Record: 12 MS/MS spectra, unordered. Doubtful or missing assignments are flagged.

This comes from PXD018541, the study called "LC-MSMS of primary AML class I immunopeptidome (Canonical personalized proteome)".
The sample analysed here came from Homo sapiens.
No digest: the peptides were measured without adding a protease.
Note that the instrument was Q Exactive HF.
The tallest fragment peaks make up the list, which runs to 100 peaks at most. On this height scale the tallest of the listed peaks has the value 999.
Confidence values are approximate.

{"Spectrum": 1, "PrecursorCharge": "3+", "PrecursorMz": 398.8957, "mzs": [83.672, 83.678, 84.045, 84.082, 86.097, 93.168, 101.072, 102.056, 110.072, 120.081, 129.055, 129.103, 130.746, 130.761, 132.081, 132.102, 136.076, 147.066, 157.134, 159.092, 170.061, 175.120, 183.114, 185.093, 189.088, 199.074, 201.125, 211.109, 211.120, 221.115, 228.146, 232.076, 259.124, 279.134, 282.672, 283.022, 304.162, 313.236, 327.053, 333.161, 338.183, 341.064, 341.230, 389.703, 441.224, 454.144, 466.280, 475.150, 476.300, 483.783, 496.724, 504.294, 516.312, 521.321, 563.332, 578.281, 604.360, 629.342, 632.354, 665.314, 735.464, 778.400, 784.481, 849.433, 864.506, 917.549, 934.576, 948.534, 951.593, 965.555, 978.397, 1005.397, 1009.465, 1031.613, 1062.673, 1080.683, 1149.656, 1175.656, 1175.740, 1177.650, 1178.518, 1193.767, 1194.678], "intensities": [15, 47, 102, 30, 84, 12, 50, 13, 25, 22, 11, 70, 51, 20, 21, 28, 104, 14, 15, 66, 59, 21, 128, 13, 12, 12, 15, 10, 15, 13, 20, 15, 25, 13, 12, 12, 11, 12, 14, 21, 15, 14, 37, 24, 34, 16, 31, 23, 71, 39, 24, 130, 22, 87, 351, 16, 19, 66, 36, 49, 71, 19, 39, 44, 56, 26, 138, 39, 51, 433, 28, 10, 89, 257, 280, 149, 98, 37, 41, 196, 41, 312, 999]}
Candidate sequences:
#1 ARIYQPKRY [90%]
Matched intensity: 36%
Protein: Protein FAM98B (FAM98B, Q52LJ0)
Fragment assignments: 84.05 immonium Q-NH3; 84.08 immonium K-NH3; 86.10 immonium L/I; 101.07 immonium Q; 136.08 immonium Y; 211.12 b2-NH3; 228.15 b2; 313.24 a3; 338.18 y2; 341.23 b3; 466.28 y3; 476.30 a4; 504.29 b4; 563.33 y4; 604.36 a5; 632.35 b5; 1194.68 precursor

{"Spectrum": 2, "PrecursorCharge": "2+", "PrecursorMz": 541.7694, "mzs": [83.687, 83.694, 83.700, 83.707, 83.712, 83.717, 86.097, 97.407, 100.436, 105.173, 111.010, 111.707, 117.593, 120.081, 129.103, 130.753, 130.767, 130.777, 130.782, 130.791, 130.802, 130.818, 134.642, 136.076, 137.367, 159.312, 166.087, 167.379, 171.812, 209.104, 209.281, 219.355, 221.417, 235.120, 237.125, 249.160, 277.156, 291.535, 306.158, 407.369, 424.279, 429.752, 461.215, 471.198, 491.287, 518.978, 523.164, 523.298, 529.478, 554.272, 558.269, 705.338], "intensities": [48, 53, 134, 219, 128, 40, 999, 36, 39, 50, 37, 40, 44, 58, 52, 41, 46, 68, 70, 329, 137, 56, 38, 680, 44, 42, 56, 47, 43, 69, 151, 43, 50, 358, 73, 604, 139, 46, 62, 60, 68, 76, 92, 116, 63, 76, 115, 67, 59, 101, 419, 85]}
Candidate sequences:
#1 IYTFPHSAF [55%]
#2 IYTFPHASF [45%]
Different peptides fit this precursor.
Fragment assignments (best match): 86.10 immonium L/I; 120.08 immonium F; 136.08 immonium Y; 166.09 y1; 235.12 int(PH); 237.13 y2; 249.16 a2; 277.16 b2; 461.22 y4; 558.27 y5; 705.34 y6

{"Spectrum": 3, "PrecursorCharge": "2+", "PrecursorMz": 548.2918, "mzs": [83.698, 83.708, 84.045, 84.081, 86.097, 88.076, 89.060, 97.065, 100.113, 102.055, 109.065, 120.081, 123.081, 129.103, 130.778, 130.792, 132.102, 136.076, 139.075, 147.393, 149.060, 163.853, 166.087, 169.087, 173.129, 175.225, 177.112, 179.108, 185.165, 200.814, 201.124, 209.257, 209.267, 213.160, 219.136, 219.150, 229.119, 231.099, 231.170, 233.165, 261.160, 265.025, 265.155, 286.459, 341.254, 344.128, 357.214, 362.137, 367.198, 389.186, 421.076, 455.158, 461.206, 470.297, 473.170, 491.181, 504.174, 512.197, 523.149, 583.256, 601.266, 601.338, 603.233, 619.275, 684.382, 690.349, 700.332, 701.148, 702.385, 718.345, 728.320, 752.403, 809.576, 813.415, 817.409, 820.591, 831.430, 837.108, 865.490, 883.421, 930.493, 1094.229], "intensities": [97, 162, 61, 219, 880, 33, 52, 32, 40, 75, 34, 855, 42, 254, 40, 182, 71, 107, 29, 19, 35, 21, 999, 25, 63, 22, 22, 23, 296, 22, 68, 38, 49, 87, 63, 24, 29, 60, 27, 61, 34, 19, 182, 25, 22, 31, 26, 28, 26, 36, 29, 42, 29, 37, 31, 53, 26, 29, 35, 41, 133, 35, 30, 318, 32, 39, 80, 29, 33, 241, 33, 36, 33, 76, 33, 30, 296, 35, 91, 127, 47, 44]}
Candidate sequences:
#1 IVKEMTEVF [99%]
Matched intensity: 59%
Protein: Guanine nucleotide-binding protein-like 3-like protein (GNL3L, Q9NVN8)
Fragment assignments: 84.05 immonium E-H2O; 84.08 immonium K-NH3; 86.10 immonium L/I; 102.06 immonium E; 120.08 immonium F; 166.09 y1; 185.17 a2; 201.12 int(EV-CO); 213.16 b2; 229.12 int(EV); 231.10 int(TE); 265.16 y2; 341.25 b3; 344.13 int(EMT-H2O); 357.21 int(VKE); 362.14 int(EMT); 389.19 int(KEM); 461.21 int(MTEV); 470.30 b4; 491.18 int(EMTE); 601.34 b5; 684.38 b6-H2O; 702.39 b6; 813.42 b7-H2O; 831.43 b7; 883.42 y7; 930.49 b8

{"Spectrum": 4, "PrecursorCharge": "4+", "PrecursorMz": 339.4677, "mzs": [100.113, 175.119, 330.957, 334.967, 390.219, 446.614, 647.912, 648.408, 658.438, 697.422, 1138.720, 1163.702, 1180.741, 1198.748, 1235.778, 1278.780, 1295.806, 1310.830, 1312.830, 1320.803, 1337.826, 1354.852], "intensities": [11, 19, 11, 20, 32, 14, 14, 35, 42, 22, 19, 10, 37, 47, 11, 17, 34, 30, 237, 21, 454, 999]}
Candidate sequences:
#1 RRLRDLLTRR [90%]
Matched intensity: 56%
Protein: Delta(3,5)-Delta(2,4)-dienoyl-CoA isomerase, mitochondrial (ECH1, Q13011)
Fragment assignments: 175.12 y1; 334.97 precursor-H2O++++; 658.44 y5; 697.42 b5; 1163.70 b9-NH3; 1180.74 b9; 1198.75 y9; 1354.85 precursor

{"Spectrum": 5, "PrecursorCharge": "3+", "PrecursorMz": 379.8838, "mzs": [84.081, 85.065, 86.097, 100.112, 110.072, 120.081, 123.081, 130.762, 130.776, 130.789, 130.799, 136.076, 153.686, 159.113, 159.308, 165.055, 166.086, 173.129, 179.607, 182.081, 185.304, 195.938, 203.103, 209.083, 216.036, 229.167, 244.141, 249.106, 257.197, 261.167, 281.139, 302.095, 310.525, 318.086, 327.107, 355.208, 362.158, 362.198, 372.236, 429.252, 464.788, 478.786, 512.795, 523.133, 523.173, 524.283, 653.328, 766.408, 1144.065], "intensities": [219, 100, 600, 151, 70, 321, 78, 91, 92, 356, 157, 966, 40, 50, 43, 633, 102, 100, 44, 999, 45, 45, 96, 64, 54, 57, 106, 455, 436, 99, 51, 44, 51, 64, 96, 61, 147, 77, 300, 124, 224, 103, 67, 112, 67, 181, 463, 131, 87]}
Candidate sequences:
#1 RSKLERSVY [99%]
Matched intensity: 47%
Protein: BAH and coiled-coil domain-containing protein 1 (BAHCC1, Q9P281)
Fragment assignments: 84.08 immonium K-NH3; 86.10 immonium L/I; 136.08 immonium Y; 182.08 y1; 244.14 b2; 355.21 b3-NH3; 372.24 b3; 429.25 b7++; 478.79 b8++; 524.28 y4; 653.33 y5; 766.41 y6

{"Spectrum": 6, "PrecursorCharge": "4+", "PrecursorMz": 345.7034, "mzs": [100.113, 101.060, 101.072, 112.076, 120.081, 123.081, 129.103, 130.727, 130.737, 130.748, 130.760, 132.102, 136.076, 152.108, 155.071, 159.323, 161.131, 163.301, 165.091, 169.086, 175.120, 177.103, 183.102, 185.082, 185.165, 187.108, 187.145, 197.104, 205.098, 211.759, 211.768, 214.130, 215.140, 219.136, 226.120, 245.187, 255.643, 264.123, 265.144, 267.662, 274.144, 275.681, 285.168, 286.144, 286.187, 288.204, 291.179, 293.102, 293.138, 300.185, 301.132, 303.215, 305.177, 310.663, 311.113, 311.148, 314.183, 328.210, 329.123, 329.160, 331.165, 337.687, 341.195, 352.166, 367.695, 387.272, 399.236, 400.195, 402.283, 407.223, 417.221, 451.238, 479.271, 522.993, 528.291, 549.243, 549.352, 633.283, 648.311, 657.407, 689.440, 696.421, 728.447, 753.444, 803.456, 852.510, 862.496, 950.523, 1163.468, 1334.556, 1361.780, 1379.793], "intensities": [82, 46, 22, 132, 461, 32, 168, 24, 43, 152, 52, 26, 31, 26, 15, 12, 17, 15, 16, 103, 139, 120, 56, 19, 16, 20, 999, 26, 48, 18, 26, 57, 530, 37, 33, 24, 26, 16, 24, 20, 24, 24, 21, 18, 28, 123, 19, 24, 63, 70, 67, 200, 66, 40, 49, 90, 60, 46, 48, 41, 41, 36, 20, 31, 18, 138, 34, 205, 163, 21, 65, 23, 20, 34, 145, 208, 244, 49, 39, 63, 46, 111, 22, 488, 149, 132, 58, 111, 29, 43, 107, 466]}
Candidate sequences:
#1 GRADKVGFFVKR [99%]
Matched intensity: 38%
Protein: Structural maintenance of chromosomes protein 5 (SMC5, Q8IY18)
Fragment assignments: 120.08 immonium F; 175.12 y1; 197.10 b2-NH3; 214.13 b2; 255.64 b5-H2O++; 285.17 b3; 286.19 y2-NH3; 303.22 y2; 305.18 b6-H2O++; 314.18 b6++; 352.17 int(GFF); 400.20 b4; 402.28 y3; 407.22 b8-H2O++; 451.24 int(VGFF); 528.29 b5; 549.35 y4; 696.42 y5; 753.44 y6; 852.51 y7; 1379.79 precursor

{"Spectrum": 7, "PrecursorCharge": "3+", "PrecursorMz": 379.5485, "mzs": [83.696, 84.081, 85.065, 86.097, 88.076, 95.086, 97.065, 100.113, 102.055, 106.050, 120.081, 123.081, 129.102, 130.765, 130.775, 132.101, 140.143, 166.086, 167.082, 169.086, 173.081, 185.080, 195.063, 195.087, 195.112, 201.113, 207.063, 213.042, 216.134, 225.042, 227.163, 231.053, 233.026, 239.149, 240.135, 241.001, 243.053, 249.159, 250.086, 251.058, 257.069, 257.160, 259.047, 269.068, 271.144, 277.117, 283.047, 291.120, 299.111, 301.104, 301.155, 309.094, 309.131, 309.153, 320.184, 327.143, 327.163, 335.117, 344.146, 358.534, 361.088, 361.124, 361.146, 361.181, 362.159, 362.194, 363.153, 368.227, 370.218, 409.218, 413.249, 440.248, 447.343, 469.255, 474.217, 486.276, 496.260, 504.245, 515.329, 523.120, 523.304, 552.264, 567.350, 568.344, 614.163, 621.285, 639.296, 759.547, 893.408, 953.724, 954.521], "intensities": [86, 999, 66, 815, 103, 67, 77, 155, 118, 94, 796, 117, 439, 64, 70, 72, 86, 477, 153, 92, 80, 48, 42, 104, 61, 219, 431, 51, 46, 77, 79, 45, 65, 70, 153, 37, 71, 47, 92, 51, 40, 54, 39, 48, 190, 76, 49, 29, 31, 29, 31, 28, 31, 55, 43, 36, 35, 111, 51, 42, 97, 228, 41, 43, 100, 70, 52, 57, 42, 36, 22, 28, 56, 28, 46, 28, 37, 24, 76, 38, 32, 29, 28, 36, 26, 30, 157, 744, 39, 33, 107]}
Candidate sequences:
#1 KQKISKEEF [99%]
Matched intensity: 32%
Protein: Transcriptional adapter 1 (TADA1, Q96BN2)
Fragment assignments: 84.08 immonium K-NH3; 86.10 immonium L/I; 102.06 immonium E; 166.09 y1; 239.15 b2-H2O; 240.14 b2-NH3; 257.16 b2; 277.12 y2-H2O; 368.23 b3-NH3; 474.22 int(SKEE); 486.28 b8++; 496.26 y8-NH3++; 552.26 y4; 568.34 b5-NH3; 621.29 y5-H2O; 639.30 y5; 954.52 b8-NH3

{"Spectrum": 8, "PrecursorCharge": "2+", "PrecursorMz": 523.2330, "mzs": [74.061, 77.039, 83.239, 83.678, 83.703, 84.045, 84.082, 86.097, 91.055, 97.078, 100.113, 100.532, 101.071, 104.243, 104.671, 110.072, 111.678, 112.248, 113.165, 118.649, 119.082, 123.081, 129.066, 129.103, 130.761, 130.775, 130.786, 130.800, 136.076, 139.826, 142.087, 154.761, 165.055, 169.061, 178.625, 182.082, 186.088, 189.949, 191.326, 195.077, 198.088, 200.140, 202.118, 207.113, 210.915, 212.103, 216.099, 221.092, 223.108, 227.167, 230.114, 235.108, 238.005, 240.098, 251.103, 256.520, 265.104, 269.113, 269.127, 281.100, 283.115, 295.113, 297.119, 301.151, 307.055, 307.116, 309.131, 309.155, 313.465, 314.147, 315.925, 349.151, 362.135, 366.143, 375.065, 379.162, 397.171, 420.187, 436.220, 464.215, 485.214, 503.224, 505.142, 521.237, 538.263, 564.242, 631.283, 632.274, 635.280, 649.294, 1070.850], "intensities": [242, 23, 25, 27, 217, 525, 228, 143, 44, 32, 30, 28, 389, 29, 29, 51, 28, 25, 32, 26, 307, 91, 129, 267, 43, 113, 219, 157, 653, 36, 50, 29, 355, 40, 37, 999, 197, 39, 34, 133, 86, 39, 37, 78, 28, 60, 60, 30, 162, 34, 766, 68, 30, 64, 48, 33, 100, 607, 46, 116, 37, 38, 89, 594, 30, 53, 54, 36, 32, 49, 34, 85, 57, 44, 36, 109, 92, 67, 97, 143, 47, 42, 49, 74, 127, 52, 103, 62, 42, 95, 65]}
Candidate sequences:
#1 TQAYGQQSY [99%]
Matched intensity: 58%
Protein: RNA-binding protein EWS (EWSR1, Q01844)
Fragment assignments: 74.06 a1; 84.05 immonium Q-NH3; 101.07 immonium Q; 136.08 immonium Y; 182.08 y1; 186.09 int(GQ); 198.09 int(QS-H2O); 202.12 a2; 207.11 int(AY-CO); 212.10 b2-H2O; 216.10 int(QS); 221.09 int(YG); 230.11 b2; 235.11 int(AY); 251.10 y2-H2O; 269.11 y2; 301.15 b3; 314.15 int(GQQ); 349.15 int(YGQ); 379.16 y3-H2O; 397.17 y3; 420.19 int(QAYG); 436.22 a4; 464.22 b4; 503.22 b5-H2O; 521.24 b5; 564.24 y5-H2O; 631.28 b6-H2O; 632.27 b6-NH3; 649.29 b6

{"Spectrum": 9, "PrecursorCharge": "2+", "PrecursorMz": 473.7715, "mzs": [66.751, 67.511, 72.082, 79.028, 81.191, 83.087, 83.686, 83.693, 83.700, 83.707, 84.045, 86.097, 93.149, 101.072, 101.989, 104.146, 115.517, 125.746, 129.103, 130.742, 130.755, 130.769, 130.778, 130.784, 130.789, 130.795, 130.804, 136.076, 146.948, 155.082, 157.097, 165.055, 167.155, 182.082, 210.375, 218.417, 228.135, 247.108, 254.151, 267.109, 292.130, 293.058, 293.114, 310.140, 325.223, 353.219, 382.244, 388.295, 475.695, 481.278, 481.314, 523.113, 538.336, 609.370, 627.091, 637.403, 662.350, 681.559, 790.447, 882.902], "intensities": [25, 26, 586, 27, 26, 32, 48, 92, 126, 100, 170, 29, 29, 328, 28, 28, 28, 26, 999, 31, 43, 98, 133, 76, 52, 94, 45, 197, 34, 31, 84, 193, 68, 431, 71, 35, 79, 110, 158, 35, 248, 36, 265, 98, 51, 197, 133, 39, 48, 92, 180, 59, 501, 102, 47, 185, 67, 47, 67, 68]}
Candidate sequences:
#1 GVKPGVVQY [98%]
Matched intensity: 67%
Protein: CAP-Gly domain-containing linker protein 2 (CLIP2, Q9UDT6)
Fragment assignments: 72.08 immonium V; 84.05 immonium Q-NH3; 101.07 immonium Q; 129.10 a2; 136.08 immonium Y; 155.08 int(PG); 157.10 b2; 182.08 y1; 228.14 int(VQ); 254.15 int(PGV); 292.13 y2-H2O; 293.11 y2-NH3; 310.14 y2; 325.22 int(VKP); 353.22 int(PGVV); 382.24 b4; 481.28 int(PGVVQ); 538.34 b6; 637.40 b7; 662.35 y6; 790.45 y7

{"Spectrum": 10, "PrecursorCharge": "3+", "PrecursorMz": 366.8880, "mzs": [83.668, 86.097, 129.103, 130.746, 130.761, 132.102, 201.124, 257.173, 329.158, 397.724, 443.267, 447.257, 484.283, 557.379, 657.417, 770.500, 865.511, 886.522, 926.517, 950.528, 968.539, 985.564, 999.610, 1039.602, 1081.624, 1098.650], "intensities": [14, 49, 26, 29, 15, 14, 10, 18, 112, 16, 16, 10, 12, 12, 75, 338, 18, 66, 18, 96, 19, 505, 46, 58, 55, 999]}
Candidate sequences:
#1 GRDGRLRVGL [90%]
Matched intensity: 63%
Protein: Protein scribble homolog (SCRIB, Q14160)
Fragment assignments: 86.10 immonium L/I; 132.10 y1; 329.16 b3; 397.72 b7-NH3++; 443.27 y8++; 447.26 b8-NH3++; 484.28 b9++; 557.38 y5; 770.50 y7; 950.53 b9-NH3; 1098.65 precursor

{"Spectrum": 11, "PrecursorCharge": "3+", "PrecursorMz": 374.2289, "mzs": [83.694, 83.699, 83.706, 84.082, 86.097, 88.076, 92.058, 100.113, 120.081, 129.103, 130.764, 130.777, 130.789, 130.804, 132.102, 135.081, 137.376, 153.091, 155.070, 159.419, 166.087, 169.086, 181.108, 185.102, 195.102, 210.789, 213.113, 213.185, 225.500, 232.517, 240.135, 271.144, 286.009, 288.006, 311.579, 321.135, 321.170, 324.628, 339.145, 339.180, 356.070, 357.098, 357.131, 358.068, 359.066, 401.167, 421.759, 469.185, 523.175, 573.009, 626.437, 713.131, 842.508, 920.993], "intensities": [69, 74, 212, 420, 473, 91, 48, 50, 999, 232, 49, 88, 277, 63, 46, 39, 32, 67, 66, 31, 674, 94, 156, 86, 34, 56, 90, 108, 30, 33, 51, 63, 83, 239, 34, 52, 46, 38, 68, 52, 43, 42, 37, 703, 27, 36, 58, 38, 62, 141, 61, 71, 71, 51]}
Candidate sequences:
#1 KQKKISELF [90%]
Matched intensity: 40%
Protein: DNA polymerase epsilon catalytic subunit A (POLE, Q07864)
Fragment assignments: 84.08 immonium K-NH3; 86.10 immonium L/I; 120.08 b2-H2O++; 166.09 y1; 240.14 b2-NH3; 421.76 b7++; 626.44 b5; 842.51 b7

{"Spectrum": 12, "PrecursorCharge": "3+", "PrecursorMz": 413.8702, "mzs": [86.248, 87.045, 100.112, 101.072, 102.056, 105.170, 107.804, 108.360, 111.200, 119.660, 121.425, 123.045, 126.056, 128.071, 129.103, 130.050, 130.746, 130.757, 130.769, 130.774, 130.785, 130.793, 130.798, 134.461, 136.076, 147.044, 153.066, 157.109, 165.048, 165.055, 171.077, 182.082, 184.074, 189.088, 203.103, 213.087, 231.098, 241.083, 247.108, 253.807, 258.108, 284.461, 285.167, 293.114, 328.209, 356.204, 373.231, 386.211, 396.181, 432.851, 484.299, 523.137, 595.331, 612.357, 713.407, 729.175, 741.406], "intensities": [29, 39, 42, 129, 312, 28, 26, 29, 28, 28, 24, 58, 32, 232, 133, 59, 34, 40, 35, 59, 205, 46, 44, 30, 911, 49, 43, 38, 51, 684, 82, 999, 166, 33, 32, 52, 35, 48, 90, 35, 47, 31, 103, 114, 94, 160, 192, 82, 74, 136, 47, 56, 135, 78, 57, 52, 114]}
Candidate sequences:
#1 RQAKQESTEY [99%]
Matched intensity: 53%
Protein: Vimentin (VIM, P08670)
Fragment assignments: 101.07 immonium Q; 102.06 immonium E; 136.08 immonium Y; 171.08 int(ST-H2O); 182.08 y1; 189.09 int(ST); 203.10 int(TE-CO); 213.09 int(TE-H2O); 231.10 int(TE); 258.11 int(QE); 285.17 b2; 293.11 y2-H2O; 328.21 a3; 356.20 b3; 484.30 b4; 595.33 b5-NH3; 612.36 b5; 713.41 a6; 741.41 b6